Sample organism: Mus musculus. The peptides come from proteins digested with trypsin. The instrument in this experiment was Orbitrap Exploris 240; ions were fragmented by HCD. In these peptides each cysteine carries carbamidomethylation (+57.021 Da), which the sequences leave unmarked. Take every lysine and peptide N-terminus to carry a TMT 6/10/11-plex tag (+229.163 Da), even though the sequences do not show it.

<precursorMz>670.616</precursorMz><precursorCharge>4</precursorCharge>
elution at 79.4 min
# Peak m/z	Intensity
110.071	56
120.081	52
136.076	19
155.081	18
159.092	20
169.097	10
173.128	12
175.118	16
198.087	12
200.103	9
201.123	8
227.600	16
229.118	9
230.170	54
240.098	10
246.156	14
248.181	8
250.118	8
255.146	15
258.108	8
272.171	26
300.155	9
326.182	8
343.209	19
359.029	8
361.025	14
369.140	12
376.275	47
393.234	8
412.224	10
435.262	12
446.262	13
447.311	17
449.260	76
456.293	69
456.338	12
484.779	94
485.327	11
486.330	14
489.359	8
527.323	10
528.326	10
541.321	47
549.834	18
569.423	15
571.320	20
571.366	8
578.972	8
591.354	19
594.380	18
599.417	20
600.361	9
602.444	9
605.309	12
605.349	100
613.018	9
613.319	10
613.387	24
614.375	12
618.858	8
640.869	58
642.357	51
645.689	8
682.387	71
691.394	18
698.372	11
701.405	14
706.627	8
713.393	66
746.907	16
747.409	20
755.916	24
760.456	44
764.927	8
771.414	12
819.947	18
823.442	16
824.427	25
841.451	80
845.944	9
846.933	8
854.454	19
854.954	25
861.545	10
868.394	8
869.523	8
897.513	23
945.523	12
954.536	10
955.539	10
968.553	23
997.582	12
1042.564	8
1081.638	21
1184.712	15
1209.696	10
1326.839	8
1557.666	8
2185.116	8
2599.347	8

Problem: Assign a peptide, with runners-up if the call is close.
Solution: {"LGNVFHAIQATEQSIQAADLAPR": "very strong, 99%"}

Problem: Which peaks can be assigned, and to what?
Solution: b9^2 605.349, b7^2 484.779, y8 841.451, b6^2 449.260, b11-18^2 682.387, y4 456.293, y7 713.393, b10^2 640.869, imm(H) 110.071, cleaved tag 230.170, imm(F) 120.081, y6 642.357, b8^2 541.321, b5 760.456, y2 272.171, y8-17 824.427, b14-17^2 854.954, b12^2 755.916, b4 613.387, b6 897.513, b7 968.553, b8 1081.638, y5 571.320, b12-18^2 M+1 747.409, b14-18^2 854.454, y3 343.209, b11^2 691.394, b13^2 819.947, y8-18 823.442, y1 175.118, b12-18^2 746.907, y2-17 255.146, int(SI-28) 173.128, y8-18^2 412.224, y9 M+1 955.539, int(AP) 169.097, int(EQ-18) 240.098, y9 954.536, b9 1209.696, int(QA) 200.103, int(ADL) 300.155, int(DL) 229.118, int(EQ) 258.108, y3-17 326.182, int(SI) 201.123, a6 869.523